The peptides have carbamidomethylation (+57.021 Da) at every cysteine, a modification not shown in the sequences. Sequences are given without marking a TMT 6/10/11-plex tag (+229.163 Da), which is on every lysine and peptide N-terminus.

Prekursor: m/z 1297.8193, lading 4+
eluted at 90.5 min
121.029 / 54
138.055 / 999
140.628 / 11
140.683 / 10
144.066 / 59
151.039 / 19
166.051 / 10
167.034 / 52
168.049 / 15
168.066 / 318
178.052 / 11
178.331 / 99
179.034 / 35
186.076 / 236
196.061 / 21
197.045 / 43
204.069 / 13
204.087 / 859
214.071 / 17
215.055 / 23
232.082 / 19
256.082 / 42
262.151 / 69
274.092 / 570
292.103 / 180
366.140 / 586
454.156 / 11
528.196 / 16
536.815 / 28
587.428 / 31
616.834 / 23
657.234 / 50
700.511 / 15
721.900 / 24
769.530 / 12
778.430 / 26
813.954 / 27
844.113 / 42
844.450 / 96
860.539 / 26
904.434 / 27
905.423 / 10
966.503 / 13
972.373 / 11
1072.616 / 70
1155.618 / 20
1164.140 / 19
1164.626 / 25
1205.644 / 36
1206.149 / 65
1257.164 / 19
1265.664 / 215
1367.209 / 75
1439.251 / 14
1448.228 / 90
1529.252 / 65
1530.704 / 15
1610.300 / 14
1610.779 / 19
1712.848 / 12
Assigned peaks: HexNAc fragment oxonium = 138.055; HexNAc oxonium = 204.087; HexHexNAc oxonium = 366.140; NeuAc-H2O oxonium = 274.092; HexNAc-2H2O oxonium = 168.066; HexNAc-H2O oxonium = 186.076; Y1++ = 1265.664; NeuAc oxonium = 292.103; Y1+++ isotope = 844.450; Y3++ = 1448.228; Y2++ = 1367.209; b5 = 1072.616; y2 = 262.151; Y4++ = 1529.252; HexNAc fragment oxonium = 144.066; HexHexNAcNeuAc oxonium = 657.234; Y1+++ = 844.113; b1 = 587.428; b5++ = 536.815; b10++ = 813.954; b9++ = 778.430; b3 = 860.539; b8++ = 721.900; b6++ = 616.834; Y0++ = 1164.140; Hex2HexNAc oxonium = 528.196; b2 = 700.511; Y5++ = 1610.300
Suggested sequence: KLCPDCPLLAPLN(+2861.00)DSR
Confidence in the match: very likely, 90%
Modified residues: an N-glycan of composition HexNAc5Hex6NeuAc3 on N13
Molecular formula: C204[13C]8H349N33[15N]2O108S2
Calculated mass: 5187.2544 Da
Intensity explained: 86%
Backbone bonds with an ion: 9 of 15
Source protein: Alpha-2-HS-glycoprotein (AHSG, P12763)
Taxon: Bos taurus
Order not fixed by the main ion series: P4-D5, P7-L8, P11-D14, S15-R16

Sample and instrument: Sample origin: Homo sapiens. Sample conditions: material: cultured cells. Enzyme used for proteolysis: trypsin. Instrument used: Orbitrap Fusion Lumos. Fragmentation used: HCD.